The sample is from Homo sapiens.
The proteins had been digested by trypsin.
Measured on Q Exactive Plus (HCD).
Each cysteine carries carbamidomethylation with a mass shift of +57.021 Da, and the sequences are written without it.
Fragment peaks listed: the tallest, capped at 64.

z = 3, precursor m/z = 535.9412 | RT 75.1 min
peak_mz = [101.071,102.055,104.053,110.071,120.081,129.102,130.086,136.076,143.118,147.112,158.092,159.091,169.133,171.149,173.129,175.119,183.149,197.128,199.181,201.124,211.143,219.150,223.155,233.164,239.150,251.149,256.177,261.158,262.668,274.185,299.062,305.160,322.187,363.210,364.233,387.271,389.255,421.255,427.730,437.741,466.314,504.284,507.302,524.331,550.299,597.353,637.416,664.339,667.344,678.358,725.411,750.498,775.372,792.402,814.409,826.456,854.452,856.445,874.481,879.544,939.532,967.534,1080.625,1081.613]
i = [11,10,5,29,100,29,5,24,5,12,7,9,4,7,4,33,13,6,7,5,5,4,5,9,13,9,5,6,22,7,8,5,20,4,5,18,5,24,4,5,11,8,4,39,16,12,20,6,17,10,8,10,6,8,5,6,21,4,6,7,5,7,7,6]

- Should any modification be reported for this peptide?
  No modification to report.

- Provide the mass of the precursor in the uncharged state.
  From (m/z − 1.00728) × 3 we get 1604.802 Da.

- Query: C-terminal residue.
  That is arginine (R).

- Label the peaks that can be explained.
  Q immonium (101.071); E immonium (102.055); F immonium (120.081); Y immonium (136.076); y1-17 (158.092); y1 (175.119); y2-17 (305.160); y2 (322.187); b3 (389.255); y3 (421.255); b4 (504.284); y4 (550.299); b5 (667.344); y5 (678.358); y6-17 (775.372); y6 (792.402); b6 (814.409)

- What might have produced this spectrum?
  KLFDYFNQEVFR
How sure: 99%
Not ruled out: n/a

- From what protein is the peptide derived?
  Inositol polyphosphate-5-phosphatase A (INPP5A, Q14642), residues 284 to 295.

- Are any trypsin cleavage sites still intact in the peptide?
  Cleavage did not occur after K1; the total is 1.

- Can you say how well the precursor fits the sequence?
  Against the calculated m/z of 535.9402, the error is +1.9 ppm.

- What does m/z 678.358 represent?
  Ion: y5. m/z: 678.358. Corresponds to the last 5 residues (QEVFR), charge 1+.